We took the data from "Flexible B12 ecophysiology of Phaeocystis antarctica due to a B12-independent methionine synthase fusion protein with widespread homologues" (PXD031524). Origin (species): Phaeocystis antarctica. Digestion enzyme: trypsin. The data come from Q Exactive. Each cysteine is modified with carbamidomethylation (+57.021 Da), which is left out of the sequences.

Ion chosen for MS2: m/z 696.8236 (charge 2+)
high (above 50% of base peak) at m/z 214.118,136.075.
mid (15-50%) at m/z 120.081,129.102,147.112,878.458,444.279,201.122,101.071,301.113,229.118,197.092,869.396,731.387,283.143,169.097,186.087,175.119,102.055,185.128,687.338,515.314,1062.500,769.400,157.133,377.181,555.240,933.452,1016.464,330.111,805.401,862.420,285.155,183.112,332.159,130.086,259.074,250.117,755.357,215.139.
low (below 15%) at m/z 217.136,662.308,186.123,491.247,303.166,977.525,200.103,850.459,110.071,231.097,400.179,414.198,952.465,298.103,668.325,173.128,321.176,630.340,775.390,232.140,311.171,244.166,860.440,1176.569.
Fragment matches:
- y1 +K, 147.11
- y3 +SS, 321.18
- y5 +SM(ox), 555.24
- y6 +L, 668.33
- y7 +S, 755.36
- y8 +N, 869.40
- y9 +F, 1016.46
- b2 +VN, 214.12
- b3 +Y, 377.18
- y1-H2O, 129.10
- y1-NH3, 130.09
- y3-H2O, 303.17
- y5-CH4SO, 491.25
- y8-CH4SO, 805.40
- y9-CH4SO, 952.47
- b2-NH3, 197.09
- a2, 186.12
- imm. F, 120.08
- imm. Y, 136.08
First choice: VNYFNSLSM(ox)SSK
Certainty: 99%
Molecular formula: C60H93N15O21S
Monoisotopic mass: 1391.6391 Da
Mass error: -4.6 ppm
Intensity explained: 39%
Backbone bonds with an ion: 8 of 11
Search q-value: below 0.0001
Taxon: Phaeocystis antarctica
Stretches of unproven order: V1-N2, S8-M9